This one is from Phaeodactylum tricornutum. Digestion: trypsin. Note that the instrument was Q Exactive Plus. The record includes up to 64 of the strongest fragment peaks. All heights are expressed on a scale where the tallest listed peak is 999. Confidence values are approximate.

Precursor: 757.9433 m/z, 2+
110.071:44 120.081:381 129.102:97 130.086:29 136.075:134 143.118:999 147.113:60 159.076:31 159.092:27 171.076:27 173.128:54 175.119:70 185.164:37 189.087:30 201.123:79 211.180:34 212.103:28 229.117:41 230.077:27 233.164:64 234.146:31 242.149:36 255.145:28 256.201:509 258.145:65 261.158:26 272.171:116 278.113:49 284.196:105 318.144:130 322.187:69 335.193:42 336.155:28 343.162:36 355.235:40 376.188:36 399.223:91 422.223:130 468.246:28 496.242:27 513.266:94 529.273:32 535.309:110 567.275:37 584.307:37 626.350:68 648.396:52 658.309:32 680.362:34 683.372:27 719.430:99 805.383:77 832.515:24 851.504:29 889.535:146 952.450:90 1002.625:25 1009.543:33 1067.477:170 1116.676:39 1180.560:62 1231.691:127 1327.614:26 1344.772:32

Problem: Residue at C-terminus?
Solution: Residue: lysine (K).

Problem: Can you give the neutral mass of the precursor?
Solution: First m/z − 1.00728, then × 2: 1513.872 Da.

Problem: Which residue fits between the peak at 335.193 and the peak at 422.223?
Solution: The residue matching the gap of 87.030 is serine (S), residue mass 87.032.

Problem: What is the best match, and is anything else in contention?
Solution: (cam)-ILDNLGIAIISTSK, 85%

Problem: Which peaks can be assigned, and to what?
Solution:
129.102  y1-H2O
130.086  y1-NH3
143.118  a1
147.113  y1
171.076  int(ST-H2O)
173.128  int(IS-CO)
189.087  int(ST)
201.123  int(IS)
229.117  int(LD)
230.077  int(DN)
234.146  y2
242.149  int(GIA)
256.201  a2
284.196  b2
335.193  y3
343.162  int(LDN)
355.235  int(LGIA)
399.223  b3
422.223  y4
496.242  b4-NH3
513.266  b4
535.309  y5
626.350  b5
648.396  y6
683.372  b6
719.430  y7
832.515  y8
889.535  y9
1002.625  y10
1231.691  y12
1344.772  y13

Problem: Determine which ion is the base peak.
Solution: m/z 143.118 = a1; the first residue (I), charge 1+, minus CO.

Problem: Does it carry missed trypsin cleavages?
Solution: None present.

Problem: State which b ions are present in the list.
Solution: b2, b3, b4, b5 and b6.